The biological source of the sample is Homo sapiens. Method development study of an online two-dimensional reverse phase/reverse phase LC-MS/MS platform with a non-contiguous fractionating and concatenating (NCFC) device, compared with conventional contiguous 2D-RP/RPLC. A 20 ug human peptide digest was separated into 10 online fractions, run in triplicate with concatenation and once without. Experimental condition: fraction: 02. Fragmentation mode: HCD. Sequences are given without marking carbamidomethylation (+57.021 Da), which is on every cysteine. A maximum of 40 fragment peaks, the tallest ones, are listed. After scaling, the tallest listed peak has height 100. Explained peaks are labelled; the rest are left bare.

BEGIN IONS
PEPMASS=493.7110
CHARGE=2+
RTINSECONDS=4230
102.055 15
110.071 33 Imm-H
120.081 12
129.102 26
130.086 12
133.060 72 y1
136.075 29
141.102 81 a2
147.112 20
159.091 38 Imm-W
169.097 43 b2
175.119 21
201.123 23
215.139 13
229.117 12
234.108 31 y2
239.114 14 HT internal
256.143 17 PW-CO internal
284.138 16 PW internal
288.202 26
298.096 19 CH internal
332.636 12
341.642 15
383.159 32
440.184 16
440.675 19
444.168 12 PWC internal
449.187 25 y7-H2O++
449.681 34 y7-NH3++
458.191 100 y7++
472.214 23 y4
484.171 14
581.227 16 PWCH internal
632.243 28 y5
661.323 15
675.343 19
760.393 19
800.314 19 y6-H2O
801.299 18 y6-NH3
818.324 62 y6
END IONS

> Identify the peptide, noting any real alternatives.
* APWCHTTN (0.99)

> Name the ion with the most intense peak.
The ion observed at m/z 458.191 is y7++. It represents the last 7 residues (PWCHTTN), charge 2+.